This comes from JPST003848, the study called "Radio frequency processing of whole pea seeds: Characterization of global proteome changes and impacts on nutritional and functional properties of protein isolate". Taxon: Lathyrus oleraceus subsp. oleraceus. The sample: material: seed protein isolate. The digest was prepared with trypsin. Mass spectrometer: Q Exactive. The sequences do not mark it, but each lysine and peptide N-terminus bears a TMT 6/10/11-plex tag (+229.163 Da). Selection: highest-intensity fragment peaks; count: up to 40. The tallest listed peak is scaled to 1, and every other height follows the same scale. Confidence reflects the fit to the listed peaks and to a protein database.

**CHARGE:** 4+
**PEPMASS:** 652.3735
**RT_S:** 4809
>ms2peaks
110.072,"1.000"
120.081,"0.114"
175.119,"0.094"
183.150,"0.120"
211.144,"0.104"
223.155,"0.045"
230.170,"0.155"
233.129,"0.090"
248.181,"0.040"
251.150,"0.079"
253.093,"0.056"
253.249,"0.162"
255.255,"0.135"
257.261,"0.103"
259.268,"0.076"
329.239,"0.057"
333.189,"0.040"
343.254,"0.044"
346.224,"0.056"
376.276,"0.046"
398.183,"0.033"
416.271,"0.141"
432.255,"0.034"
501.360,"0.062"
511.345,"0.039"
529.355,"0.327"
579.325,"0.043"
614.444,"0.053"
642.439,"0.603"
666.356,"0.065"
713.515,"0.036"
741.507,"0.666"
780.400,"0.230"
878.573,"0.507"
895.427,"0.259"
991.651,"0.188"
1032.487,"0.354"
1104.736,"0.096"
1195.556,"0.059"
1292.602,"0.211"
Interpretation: VSLLVHLLPLPYHDNSFVASR
ID confidence: secure
PTMs: only the fixed ones | Chemical formula: C119[13C]4H193N30[15N]O31 | Monoisotopic mass: 2605.4583 Da | Share of listed intensity explained: 89% | Backbone bonds with an ion: 18 of 20 | Source protein: Thioredoxin-like fold domain-containing protein (KIW84_072061, A0A9D4VMF1) | Organism: Pisum sativum | Precursor neutral mass: 2605.465 Da
Fragment assignments: imm(H) 110.072, b5 741.507, b4 642.439, b6 878.573, y9 1032.487, b3 529.355, y8 895.427, y7 780.400, y11 1292.602, b7 991.651, whole tag 230.170, b2 416.271, internal LP-CO 183.150, imm(F) 120.081, internal LP 211.144, b8 1104.736, y1 175.119, internal HL 251.150, y6 666.356, a3 501.360, y10 1195.556, b1 329.239, internal HD 253.093, a4 614.444, internal HL-CO 223.155, y5 579.325, y3 333.189, b3-H2O 511.345, a5 713.515, y4 432.255, internal PYH 398.183